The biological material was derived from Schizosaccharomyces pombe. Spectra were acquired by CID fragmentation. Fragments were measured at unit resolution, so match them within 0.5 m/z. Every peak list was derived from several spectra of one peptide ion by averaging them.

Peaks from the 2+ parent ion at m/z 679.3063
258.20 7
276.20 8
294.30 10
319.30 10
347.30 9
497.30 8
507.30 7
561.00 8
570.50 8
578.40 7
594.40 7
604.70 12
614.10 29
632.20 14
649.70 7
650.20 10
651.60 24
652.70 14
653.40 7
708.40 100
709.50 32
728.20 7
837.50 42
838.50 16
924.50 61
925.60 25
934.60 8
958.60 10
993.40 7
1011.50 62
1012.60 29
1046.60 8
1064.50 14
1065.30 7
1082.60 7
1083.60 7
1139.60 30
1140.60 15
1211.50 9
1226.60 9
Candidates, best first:
1. MSGASSEGGSNVFK | confident
PTMs: none
Calculated monoisotopic mass: 1356.5980 Da
Taxon: Schizosaccharomyces pombe
Assignments: 258.20 is b(3)-H2O; 294.30 is y(2); 319.30 is a(4); 347.30 is b(4); 497.30 is y(10)-H2O++; 507.30 is y(4); 570.50 is y(12)++; 594.40 is y(5); 614.10 is y(13)++; 632.20 is b(7)-H2O; 650.20 is b(7); 651.60 is y(6); 708.40 is y(7); 709.50 is y(7) iso1; 837.50 is y(8); 838.50 is y(8) iso1; 924.50 is y(9); 925.60 is y(9) iso1; 993.40 is y(10)-H2O; 1011.50 is y(10); 1012.60 is y(10) iso1; 1046.60 is b(12)-H2O; 1064.50 is b(12); 1065.30 is b(12) iso1; 1082.60 is y(11); 1139.60 is y(12); 1140.60 is y(12) iso1; 1211.50 is b(13); 1226.60 is y(13)